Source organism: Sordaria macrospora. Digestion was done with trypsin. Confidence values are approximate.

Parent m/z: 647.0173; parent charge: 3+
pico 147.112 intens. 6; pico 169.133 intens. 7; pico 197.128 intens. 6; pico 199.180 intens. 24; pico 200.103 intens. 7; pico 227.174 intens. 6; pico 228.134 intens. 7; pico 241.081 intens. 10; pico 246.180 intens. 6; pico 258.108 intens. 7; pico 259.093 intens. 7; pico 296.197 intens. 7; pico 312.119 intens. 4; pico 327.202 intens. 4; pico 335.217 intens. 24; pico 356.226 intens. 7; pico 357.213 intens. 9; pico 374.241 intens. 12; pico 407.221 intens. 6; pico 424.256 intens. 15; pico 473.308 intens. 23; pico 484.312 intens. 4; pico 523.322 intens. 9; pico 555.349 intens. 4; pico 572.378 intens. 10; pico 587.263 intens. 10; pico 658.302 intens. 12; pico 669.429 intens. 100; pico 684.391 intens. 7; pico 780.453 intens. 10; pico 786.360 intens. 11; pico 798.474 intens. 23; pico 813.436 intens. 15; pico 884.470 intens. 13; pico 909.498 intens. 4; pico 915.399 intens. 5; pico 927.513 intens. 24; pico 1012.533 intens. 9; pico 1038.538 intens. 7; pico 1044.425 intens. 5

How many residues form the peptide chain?
The peptide is 17 residues long.

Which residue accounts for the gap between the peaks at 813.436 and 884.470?
A difference of 71.034 is observed; it matches alanine (A), residue mass 71.037.

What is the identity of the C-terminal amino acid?
Lysine [K].

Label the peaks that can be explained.
147.112 y1
246.180 y2
374.241 y3
473.308 y4
572.378 y5
669.429 y6
335.217 y6++
798.474 y7
927.513 y8
227.174 b2
484.312 b4
555.349 b5
684.391 b6
813.436 b7
407.221 b7++
884.470 b8
1012.533 b9
356.226 y3-H2O
357.213 y3-NH3
780.453 y7-H2O
909.498 y8-H2O
1038.538 y9-NH3
169.133 b3-H2O++
199.180 a2
197.128 internal PV
200.103 internal AQ
228.134 internal VQ
241.081 internal EE-H2O
258.108 internal QE
259.093 internal EE
296.197 internal PVV
327.202 internal VVQ
424.256 internal PVVQ
523.322 internal PVVQV

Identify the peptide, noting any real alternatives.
{"LIKEAEEAQEEPVVQVK": "very strong"}

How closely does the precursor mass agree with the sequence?
Theoretical m/z = 647.0176, thus error = -0.5 ppm.

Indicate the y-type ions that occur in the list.
y1, y2, y3, y4, y5, y6, y7 and y8.

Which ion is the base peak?
Ion: y6. m/z: 669.429. Corresponds to the last 6 residues (PVVQVK), charge 1+.